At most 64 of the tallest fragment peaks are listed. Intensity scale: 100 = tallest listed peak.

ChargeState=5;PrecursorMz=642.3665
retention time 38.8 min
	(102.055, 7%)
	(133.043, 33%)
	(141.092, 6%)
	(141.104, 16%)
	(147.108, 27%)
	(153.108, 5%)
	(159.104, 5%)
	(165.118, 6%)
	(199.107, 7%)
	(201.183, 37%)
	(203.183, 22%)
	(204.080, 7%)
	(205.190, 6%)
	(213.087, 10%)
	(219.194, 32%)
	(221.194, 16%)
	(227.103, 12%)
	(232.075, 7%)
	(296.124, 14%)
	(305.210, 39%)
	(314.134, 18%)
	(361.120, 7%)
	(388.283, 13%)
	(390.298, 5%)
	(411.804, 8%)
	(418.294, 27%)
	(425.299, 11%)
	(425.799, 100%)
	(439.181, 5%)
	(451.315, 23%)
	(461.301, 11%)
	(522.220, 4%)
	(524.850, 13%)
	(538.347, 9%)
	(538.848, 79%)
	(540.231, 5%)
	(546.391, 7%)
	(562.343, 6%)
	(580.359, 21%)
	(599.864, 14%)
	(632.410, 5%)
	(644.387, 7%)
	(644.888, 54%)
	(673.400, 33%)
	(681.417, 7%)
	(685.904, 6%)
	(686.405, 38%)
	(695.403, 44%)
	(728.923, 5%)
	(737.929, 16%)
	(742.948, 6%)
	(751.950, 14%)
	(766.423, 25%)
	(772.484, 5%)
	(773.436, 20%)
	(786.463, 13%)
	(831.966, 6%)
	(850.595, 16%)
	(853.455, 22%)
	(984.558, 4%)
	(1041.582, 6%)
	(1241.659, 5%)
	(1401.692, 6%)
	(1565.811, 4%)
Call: [+304.2054]-LK[+304.2054]PEPDTLC[+57.0215]AEFK[+304.2054]ADEK[+304.2054]
Match confidence: 99%
PTMs: an iTRAQ 8-plex tag on the N-terminus, an iTRAQ 8-plex tag on K2, carbamidomethylation on C9, an iTRAQ 8-plex tag on K13 and an iTRAQ 8-plex tag on K17; Theoretical neutral mass: 3206.7932 Da; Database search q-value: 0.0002; Residues the ladder does not order: P3-E4, P5-D6, A14-D15
Assigned peaks: 425.799: b2++, 538.848: b4++, 644.888: b6++, 695.403: b7++, 305.210: cleaved tag, 686.405: b7-H2O++, 673.400: y6++, 133.043: immonium C(cam), 418.294: b1, 766.423: y4, 451.315: y1, 853.455: y9++, 580.359: y2, 773.436: y8++, 314.134: internal-PDT, 850.595: b2, 737.929: y7++, 296.124: internal-PDT-H2O, 599.864: y5++, 751.950: b8++, 227.103: internal-PE, 213.087: internal-PD, 204.080: internal-C[+57.0215]A-CO, 232.075: internal-C[+57.0215]A, 102.055: immonium E, 199.107: internal-PE-CO, 562.343: y2-H2O, 742.948: b8-H2O++, 831.966: b9++, 728.923: y7-H2O++, 439.181: internal-PEPD, 390.298: a1, 540.231: internal-PEPDT

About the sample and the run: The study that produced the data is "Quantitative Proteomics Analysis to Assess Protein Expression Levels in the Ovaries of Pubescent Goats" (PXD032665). Species of origin: Capra hircus. Sample details: strain: Anhui white goat; material: ovary; itraq mix: prepubertal and pubertal ovaries. The digestion used trypsin. The data come from Q Exactive HF.